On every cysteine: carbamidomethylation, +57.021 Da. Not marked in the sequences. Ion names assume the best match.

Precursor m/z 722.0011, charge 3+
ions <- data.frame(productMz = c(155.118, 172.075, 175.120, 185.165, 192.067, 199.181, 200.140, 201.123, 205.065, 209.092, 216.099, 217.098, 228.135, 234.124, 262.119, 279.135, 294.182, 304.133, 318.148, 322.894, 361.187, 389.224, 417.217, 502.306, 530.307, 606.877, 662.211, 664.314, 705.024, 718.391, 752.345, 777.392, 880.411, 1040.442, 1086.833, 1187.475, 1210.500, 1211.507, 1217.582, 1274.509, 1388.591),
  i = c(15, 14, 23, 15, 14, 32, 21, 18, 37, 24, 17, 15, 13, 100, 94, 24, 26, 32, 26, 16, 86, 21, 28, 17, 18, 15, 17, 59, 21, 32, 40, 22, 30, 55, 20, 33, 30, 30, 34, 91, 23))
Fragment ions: 294.182 (y2), 752.345 (y6), 880.411 (y7), 1040.442 (y8), 1187.475 (y9), 1274.509 (y10), 262.119 (b2), 361.187 (b3), 664.314 (b6), 777.392 (b7), 234.124 (a2), 201.123 (IS internal), 205.065 (GM[+15.9949] internal), 304.133 (VGM[+15.9949] internal), 318.148 (GM[+15.9949]I internal), 417.217 (VGM[+15.9949]I internal)
Best candidate: NFVVGM[+15.9949]IISM[+15.9949]CQDDEVFK (high, 99%)
Elemental formula: C93H146N22O31S3
Error: +5.9 ppm
Explained intensity: 60%
Bonds covered: 10 of 17
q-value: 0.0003
Residues the ladder does not order: N1-F2, V4-M6, D13-V16, F17-K18

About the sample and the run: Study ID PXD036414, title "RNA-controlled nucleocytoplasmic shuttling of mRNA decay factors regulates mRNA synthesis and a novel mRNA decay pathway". Organism of origin: Saccharomyces cerevisiae. Experimental condition: treatment: anti-FLAG pull-down (bait Xrn1-FLAG); extract: SDS-PAGE in-gel tryptic digest. The enzyme used for digestion was trypsin. These are HCD spectra acquired on Q Exactive.